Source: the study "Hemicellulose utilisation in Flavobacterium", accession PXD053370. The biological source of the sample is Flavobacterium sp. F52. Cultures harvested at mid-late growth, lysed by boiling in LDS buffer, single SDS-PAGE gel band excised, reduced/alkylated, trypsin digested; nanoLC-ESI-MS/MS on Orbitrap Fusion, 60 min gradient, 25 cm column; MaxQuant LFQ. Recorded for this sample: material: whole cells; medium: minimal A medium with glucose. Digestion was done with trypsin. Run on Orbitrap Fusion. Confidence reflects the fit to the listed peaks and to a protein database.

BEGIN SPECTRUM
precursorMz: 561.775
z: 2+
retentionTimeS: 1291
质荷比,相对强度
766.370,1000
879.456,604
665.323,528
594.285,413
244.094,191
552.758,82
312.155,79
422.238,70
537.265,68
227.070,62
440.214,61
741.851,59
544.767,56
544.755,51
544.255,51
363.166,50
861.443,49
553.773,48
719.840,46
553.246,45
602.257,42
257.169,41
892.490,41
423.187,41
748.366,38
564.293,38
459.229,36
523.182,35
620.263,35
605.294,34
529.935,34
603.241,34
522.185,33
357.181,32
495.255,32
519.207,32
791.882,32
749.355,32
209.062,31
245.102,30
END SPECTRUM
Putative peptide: DQITAGDFQK
Confidence in the match: 0.50
Other possibilities: DQLTAGDFQK (prob. 0.50)
I/L variants: identical fragment masses.
Neutral mass: 1121.535 Da
What each peak is (top candidate): {"y3+ +FQK": 422.24, "y4+ +D": 537.27, "y5+ +G": 594.29, "y6+ +A": 665.32, "y7+ +T": 766.37, "y8+ +I": 879.46, "b2+ +DQ": 244.09, "b3+ +I": 357.18, "y7-H2O+": 748.37, "y8-H2O+": 861.44, "y9-H2O++": 495.26, "b4-H2O+": 440.21}